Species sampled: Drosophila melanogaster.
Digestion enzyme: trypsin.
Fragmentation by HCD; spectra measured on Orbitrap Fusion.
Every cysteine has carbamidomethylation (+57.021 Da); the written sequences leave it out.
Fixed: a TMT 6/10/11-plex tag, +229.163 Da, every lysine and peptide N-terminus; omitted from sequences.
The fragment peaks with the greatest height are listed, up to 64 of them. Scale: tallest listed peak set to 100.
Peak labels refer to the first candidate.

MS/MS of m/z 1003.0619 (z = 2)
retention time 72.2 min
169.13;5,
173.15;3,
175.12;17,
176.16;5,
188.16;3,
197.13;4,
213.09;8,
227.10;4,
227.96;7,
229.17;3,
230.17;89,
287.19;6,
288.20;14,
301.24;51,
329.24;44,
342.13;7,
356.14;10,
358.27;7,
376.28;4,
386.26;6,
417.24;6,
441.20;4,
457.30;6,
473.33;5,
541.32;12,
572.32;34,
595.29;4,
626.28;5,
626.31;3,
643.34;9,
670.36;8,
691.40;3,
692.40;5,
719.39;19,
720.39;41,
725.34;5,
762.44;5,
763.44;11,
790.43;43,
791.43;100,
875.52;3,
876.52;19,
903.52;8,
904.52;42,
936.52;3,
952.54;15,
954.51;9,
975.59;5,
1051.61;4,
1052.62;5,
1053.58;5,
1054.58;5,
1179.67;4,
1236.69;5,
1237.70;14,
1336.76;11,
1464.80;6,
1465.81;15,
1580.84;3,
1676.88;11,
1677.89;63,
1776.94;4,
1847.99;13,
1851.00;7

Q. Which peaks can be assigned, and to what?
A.
* 175.12 = y1
* 288.20 = y2
* 417.24 = y3
* 643.34 = y5
* 952.54 = y8
* 1051.61 = y9
* 1179.67 = y11
* 1236.69 = y12
* 1464.80 = y14
* 1676.88 = y16
* 329.24 = b1
* 541.32 = b3
* 670.36 = b4
* 954.51 = b8
* 1053.58 = b9
* 626.31 = y5-NH3
* 301.24 = a1
* 342.13 = int. PDE
* 356.14 = int. PEE
* 441.20 = int. PDEV
* 230.17 = tag ion
* 1052.62 = y9 13C
* 1054.58 = b9 13C

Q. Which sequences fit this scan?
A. VPDEVGGAVPVLPEEIR, 0.99

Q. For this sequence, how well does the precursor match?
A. The computed m/z is 1003.0620; the error is therefore -0.1 ppm.